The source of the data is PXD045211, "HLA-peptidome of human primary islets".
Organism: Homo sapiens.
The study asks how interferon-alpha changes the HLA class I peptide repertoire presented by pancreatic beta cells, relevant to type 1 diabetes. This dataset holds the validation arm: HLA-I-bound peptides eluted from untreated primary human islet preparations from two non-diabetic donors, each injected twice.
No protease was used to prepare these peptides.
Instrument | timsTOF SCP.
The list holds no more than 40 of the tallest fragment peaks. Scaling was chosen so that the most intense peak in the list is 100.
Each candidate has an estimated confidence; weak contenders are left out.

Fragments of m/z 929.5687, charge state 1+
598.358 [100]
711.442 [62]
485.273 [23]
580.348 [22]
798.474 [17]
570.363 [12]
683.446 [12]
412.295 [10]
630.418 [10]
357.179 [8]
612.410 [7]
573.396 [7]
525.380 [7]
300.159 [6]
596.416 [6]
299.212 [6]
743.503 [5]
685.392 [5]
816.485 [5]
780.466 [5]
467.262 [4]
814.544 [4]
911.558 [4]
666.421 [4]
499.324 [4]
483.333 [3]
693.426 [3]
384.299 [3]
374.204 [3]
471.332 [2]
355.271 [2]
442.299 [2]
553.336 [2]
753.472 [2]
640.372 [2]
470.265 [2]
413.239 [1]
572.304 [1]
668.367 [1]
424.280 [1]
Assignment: DALGKLISI (confidence 0.99)
Modified residues: none; Molecular formula: C42H76N10O13; Theoretical neutral mass: 928.5593 Da; Precursor error: +2.2 ppm; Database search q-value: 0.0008
Interpreted peaks:
- 573.40: y5
- 630.42: y6
- 743.50: y7
- 814.54: y8
- 300.16: b3
- 357.18: b4
- 485.27: b5
- 598.36: b6
- 711.44: b7
- 798.47: b8
- 612.41: y6-H2O
- 467.26: b5-H2O
- 580.35: b6-H2O
- 693.43: b7-H2O
- 780.47: b8-H2O
- 570.36: a6
- 683.45: a7
- 911.56: precursor-H2O
- 299.21: internal LGK
- 355.27: internal KLI
- 412.30: internal LGKL
- 442.30: internal KLIS